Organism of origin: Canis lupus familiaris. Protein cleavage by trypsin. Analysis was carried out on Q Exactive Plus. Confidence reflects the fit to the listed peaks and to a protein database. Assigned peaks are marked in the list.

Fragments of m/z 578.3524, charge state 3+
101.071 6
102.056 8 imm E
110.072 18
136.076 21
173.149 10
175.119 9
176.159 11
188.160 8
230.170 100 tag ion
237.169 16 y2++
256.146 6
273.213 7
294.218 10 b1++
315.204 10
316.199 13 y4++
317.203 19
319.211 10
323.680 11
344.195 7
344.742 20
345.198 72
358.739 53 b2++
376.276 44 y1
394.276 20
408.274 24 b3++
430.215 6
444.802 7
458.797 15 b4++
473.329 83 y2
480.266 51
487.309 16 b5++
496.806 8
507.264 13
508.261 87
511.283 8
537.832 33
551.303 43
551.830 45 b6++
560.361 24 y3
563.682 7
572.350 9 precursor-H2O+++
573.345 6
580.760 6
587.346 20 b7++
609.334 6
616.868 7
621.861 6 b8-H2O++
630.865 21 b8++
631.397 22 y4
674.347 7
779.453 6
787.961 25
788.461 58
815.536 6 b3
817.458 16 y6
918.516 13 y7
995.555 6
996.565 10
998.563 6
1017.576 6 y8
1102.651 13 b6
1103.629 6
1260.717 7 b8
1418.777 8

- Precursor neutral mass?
  1732.035 Da, from (m/z − 1.00728) × 3.

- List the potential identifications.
  * (tmt)-K(tmt)EVTGEASPK(tmt)	0.99